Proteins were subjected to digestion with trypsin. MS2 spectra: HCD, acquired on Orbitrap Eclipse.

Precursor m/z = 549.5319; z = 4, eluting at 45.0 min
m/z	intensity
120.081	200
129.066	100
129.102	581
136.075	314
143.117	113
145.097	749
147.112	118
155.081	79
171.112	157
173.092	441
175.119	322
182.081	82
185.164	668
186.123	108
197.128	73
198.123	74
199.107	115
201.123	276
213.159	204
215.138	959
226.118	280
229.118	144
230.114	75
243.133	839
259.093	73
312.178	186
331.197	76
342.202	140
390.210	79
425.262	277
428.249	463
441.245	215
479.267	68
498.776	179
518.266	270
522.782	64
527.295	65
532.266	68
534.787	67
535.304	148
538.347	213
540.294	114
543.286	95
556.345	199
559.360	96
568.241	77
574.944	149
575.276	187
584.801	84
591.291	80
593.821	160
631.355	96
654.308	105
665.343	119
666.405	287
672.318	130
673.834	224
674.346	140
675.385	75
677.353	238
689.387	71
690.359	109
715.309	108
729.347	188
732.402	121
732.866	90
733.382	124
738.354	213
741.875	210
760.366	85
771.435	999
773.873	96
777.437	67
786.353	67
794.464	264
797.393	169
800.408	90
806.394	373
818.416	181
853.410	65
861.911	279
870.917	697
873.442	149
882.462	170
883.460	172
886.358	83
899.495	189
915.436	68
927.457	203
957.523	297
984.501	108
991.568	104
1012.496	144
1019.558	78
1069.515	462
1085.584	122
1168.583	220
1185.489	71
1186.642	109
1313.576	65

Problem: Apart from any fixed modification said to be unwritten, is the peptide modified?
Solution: None to report.

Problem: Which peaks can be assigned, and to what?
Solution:
ion	m/z
y1	147.112
y3	331.197
y4	428.249
y5	556.345
y7	800.408
y8	915.436
y9	1012.496
y10	1069.515
y11	1168.583
y11++	584.801
y13++	677.353
y14++	741.875
y15++	806.394
y16++	870.917
y17++	927.457
b2	243.133
b3	342.202
y1-H2O	129.102
y14-H2O++	732.866
y15-H2O++	797.393
y16-H2O++	861.911
a2	215.138

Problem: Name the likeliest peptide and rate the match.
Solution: LEVIEEEGKVGPDEDKPPSK (99%)

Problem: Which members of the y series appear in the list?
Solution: y1, y3, y4, y5, y7, y8, y9, y10, y11, y13, y14, y15, y16 and y17.

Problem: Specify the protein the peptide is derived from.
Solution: Ankyrin-3 (ANK3, Q12955), residues 3464 to 3483.